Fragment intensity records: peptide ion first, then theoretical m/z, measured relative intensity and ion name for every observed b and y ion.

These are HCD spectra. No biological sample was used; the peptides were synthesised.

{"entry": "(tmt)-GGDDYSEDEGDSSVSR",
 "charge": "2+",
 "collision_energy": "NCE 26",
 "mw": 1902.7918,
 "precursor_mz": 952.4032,
 "peaks": [[175.119, 11, "y1"], [262.151, 4, "y2"], [287.192, 2, "b1"], [344.213, 2, "b2"], [361.219, 2, "y3"], [448.251, 4, "y4"], [459.240, 42, "b3"], [535.283, 100, "y5"], [574.267, 73, "b4"], [707.332, 19, "y7"], [737.330, 9, "b5"], [836.374, 63, "y8"], [1068.432, 56, "b8"], [1080.444, 2, "y10"], [1167.476, 7, "y11"], [1197.474, 16, "b9"], [1330.539, 46, "y12"], [1369.523, 61, "b11"], [1445.566, 26, "y13"], [1456.555, 2, "b12"], [1617.615, 2, "y15"], [1729.687, 4, "b15"]]}

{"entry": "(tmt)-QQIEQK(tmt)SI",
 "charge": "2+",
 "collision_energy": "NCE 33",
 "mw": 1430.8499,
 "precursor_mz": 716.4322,
 "peaks": [[358.229, 100, "b1"], [486.287, 85, "b2"], [576.392, 35, "y3"], [599.371, 52, "b3"], [607.369, 94, "b6^2"], [650.885, 75, "b7^2"], [704.450, 60, "y4"], [728.414, 71, "b4"], [833.493, 73, "y5"], [856.473, 39, "b5"], [946.577, 44, "y6"], [1074.636, 57, "y7"]]}

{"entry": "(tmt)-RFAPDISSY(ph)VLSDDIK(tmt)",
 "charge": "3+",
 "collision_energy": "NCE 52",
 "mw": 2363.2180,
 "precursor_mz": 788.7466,
 "peaks": [[193.639, 8, "b1^2"], [267.173, 3, "b2^2"], [302.692, 5, "b3^2"], [351.218, 7, "b4^2"], [376.276, 29, "y1"], [386.271, 14, "b1"], [408.732, 100, "b5^2"], [465.274, 5, "b6^2"], [489.360, 16, "y2"], [508.790, 7, "b7^2"], [533.340, 4, "b2"], [552.306, 3, "b8^2"], [604.377, 10, "b3"], [701.430, 2, "b4"], [806.446, 3, "y5"], [816.457, 21, "b5"]]}

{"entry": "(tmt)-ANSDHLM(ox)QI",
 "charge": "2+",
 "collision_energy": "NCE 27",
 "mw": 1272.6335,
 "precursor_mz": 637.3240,
 "peaks": [[260.160, 14, "y2"], [377.688, 14, "b5^2"], [407.196, 26, "y3"], [434.230, 23, "b6^2"], [507.747, 98, "b7^2"], [520.280, 6, "y4"], [571.777, 100, "b8^2"], [617.309, 8, "b4"], [657.339, 10, "y5"], [754.368, 21, "b5"], [867.452, 32, "b6"], [1014.488, 10, "b7"]]}

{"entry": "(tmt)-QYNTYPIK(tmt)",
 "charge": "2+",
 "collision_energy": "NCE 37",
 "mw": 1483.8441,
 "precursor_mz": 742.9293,
 "peaks": [[358.229, 53, "b1"], [376.276, 53, "y1"], [489.360, 4, "y2"], [521.292, 18, "b2"], [586.413, 100, "y3"], [635.335, 24, "b3"], [736.383, 34, "b4"], [749.476, 21, "y4"], [850.524, 10, "y5"], [899.446, 34, "b5"], [964.567, 9, "y6"], [996.499, 2, "b6"], [1109.583, 5, "b7"], [1127.630, 11, "y7"]]}

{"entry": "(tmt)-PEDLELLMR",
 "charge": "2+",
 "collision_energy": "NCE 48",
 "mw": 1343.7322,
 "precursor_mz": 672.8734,
 "peaks": [[175.119, 92, "y1"], [306.159, 17, "y2"], [327.223, 1, "b1"], [419.243, 9, "y3"], [456.266, 15, "b2"], [532.328, 27, "y4"], [571.292, 100, "b3"], [661.370, 4, "y5"], [684.377, 35, "b4"], [774.454, 29, "y6"], [813.419, 66, "b5"], [889.481, 7, "y7"], [926.503, 9, "b6"], [1018.524, 1, "y8"]]}

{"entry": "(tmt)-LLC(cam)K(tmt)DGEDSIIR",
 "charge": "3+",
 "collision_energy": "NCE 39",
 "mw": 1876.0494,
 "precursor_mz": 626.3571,
 "peaks": [[175.119, 100, "y1"], [288.203, 7, "y2"], [343.254, 43, "b1"], [401.287, 4, "y3"], [456.338, 17, "b2"], [487.317, 11, "b4^2"], [488.319, 92, "y4"], [544.831, 55, "b5^2"], [573.341, 7, "b6^2"], [603.346, 14, "y5"], [616.369, 6, "b3"], [631.351, 5, "y9^2"], [637.863, 13, "b7^2"], [695.376, 63, "b8^2"], [711.366, 10, "y10^2"], [732.389, 1, "y6"], [738.892, 42, "b9^2"], [767.908, 16, "y11^2"], [789.410, 38, "y7"], [795.434, 10, "b10^2"], [851.976, 12, "b11^2"], [904.437, 5, "y8"]]}

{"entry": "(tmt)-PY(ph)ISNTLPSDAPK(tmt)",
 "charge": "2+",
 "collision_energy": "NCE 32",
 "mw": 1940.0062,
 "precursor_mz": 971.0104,
 "peaks": [[376.276, 26, "y1"], [473.328, 76, "y2"], [544.366, 100, "y3"], [570.253, 11, "b2"], [659.393, 7, "y4"], [683.337, 16, "b3"], [746.425, 5, "y5"], [770.369, 5, "b4"], [843.477, 73, "y6"], [884.412, 11, "b5"], [956.561, 12, "y7"], [985.459, 9, "b6"], [1057.609, 5, "y8"], [1098.543, 17, "b7"], [1171.652, 4, "y9"], [1195.596, 1, "b8"], [1258.684, 7, "y10"], [1282.628, 1, "b9"], [1371.768, 3, "y11"], [1397.655, 32, "b10"], [1468.692, 11, "b11"]]}

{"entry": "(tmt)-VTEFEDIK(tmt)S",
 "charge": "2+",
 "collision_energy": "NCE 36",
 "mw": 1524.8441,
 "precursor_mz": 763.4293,
 "peaks": [[329.239, 38, "b1"], [430.286, 14, "b2"], [463.308, 29, "y2"], [559.329, 37, "b3"], [576.392, 61, "y3"], [691.419, 16, "y4"], [706.397, 17, "b4"], [710.908, 22, "b8^2"], [820.461, 14, "y5"], [835.440, 22, "b5"], [950.467, 100, "b6"], [967.530, 22, "y6"], [1063.551, 22, "b7"], [1096.572, 9, "y7"], [1197.620, 44, "y8"]]}

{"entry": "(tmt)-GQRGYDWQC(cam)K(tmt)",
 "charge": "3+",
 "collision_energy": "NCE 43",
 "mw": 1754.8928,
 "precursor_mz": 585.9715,
 "peaks": [[268.657, 2, "y2^2"], [286.179, 10, "b3^2"], [287.192, 8, "b1"], [314.690, 6, "b4^2"], [376.276, 33, "y1"], [396.222, 4, "b5^2"], [415.250, 11, "b2"], [453.735, 100, "b6^2"], [536.306, 44, "y2"], [546.775, 4, "b7^2"], [571.351, 2, "b3"], [610.804, 5, "b8^2"], [664.365, 14, "y3"], [690.819, 2, "b9^2"], [850.444, 18, "y4"], [906.463, 16, "b6"], [965.471, 2, "y5"], [1092.542, 2, "b7"], [1185.556, 1, "y7"], [1220.601, 1, "b8"]]}

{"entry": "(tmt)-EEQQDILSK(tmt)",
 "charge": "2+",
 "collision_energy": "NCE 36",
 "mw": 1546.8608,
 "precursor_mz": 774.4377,
 "peaks": [[359.213, 35, "b1"], [376.276, 29, "y1"], [463.308, 53, "y2"], [488.255, 39, "b2"], [576.392, 39, "y3"], [616.314, 24, "b3"], [689.476, 59, "y4"], [744.373, 18, "b4"], [804.503, 22, "y5"], [859.399, 100, "b5"], [932.561, 16, "y6"], [972.484, 37, "b6"], [1060.620, 16, "y7"], [1085.568, 34, "b7"], [1172.600, 12, "b8"], [1189.663, 25, "y8"]]}

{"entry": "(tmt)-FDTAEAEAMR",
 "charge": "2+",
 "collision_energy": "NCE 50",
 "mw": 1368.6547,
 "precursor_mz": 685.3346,
 "peaks": [[175.119, 100, "y1"], [306.159, 13, "y2"], [377.197, 31, "y3"], [377.239, 18, "b1"], [492.266, 66, "b2"], [506.239, 5, "y4"], [577.276, 18, "y5"], [593.313, 38, "b3"], [664.350, 41, "b4"], [777.356, 5, "y7"], [793.393, 48, "b5"], [864.430, 13, "b6"], [878.404, 10, "y8"], [993.473, 5, "b7"]]}

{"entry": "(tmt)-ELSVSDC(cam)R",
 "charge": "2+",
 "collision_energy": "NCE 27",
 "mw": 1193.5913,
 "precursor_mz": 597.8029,
 "peaks": [[175.119, 3, "y1"], [335.150, 100, "y2"], [359.213, 6, "b1"], [472.297, 3, "b2"], [559.329, 2, "b3"], [658.397, 3, "b4"], [723.309, 1, "y6"], [745.429, 1, "b5"], [836.393, 2, "y7"], [860.456, 34, "b6"]]}